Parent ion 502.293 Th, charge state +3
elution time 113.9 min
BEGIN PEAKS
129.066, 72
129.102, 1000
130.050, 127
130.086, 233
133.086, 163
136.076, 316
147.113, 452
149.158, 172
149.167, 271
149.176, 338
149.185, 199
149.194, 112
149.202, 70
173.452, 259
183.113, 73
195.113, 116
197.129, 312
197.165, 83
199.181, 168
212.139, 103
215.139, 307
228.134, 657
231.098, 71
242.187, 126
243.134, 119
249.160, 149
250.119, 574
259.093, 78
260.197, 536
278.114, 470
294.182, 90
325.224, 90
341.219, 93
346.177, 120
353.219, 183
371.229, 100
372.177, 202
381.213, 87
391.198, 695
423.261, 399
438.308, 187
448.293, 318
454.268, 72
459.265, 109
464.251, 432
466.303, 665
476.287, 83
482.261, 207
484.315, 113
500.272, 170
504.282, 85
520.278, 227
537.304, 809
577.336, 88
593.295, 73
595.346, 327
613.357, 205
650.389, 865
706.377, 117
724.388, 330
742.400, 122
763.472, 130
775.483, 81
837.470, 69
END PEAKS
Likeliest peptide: EIKIEEIINYIK, probability 99%
PTMs: none; Molecular formula: C70H117N15O21; Monoisotopic mass: 1503.8548 Da; Share of listed intensity explained: 68%; Cleavages seen: 10 of 11; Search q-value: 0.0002; Source protein: Histidine--tRNA ligase (hisS, Q8RGJ5); Residues: 402-413; Organism: Fusobacterium nucleatum; Order not shown by the fragments: E1-I2
Matched peaks: 129.102 y1-18 | 130.086 y1-17 | 136.076 immonium Y | 147.113 y1 | 215.139 a2 | 228.134 int(IN) | 231.098 int(EE-28) | 242.187 y2-18 | 243.134 b2 | 250.119 int(NY-28) | 259.093 int(EE) | 260.197 y2 | 278.114 int(NY) | 341.219 int(IIN) | 353.219 b3-18 | 371.229 b3 | 372.177 int(IEE) | 391.198 int(INY) | 423.261 y3 | 466.303 b4-18 | 484.315 b4 | 500.272 int(KIEE) | 504.282 int(IINY) | 520.278 y4-17 | 537.304 y4 | 595.346 b5-18 | 613.357 b5 | 650.389 y5 | 724.388 b6-18 | 742.400 b6 | 763.472 y6 | 837.470 b7-18

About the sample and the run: The analysed material came from Fusobacterium nucleatum subsp. nucleatum ATCC 23726. Digestion protease: trypsin. Mass spectrometer Orbitrap Fusion, fragmentation HCD.